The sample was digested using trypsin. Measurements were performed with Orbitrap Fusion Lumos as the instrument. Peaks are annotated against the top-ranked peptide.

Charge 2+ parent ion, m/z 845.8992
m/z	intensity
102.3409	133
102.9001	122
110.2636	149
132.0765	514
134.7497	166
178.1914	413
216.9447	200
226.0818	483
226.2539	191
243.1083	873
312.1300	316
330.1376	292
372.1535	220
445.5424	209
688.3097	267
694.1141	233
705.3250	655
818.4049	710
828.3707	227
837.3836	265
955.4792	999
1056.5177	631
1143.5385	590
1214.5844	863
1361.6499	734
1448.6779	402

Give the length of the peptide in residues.
It has 15 residues.

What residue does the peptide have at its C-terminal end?
That is arginine (R).

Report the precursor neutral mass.
First m/z − 1.00728, then × 2: 1689.784 Da.

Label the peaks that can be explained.
705.33 y6, 818.40 y7 +L, 955.48 y8 +H, 1056.52 y9 +T, 1143.54 y10 +S, 1214.58 y11 +A, 1361.65 y12 +F, 1448.68 y13 +S, 243.11 b2 +NQ, 330.14 b3 +S, 688.31 y6-NH3, 226.08 b2-NH3, 312.13 b3-H2O, 837.38 parent-NH3 2+

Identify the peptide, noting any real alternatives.
1. NQSFASTHLNQNSSR [99%]

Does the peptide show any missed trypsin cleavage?
Missed cleavages: none.

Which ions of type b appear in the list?
b2 and b3.

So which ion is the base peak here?
m/z 955.4792 = y8; the last 8 residues (HLNQNSSR), charge 1+.

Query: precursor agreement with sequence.
Computed m/z 845.8982, giving +1.1 ppm error.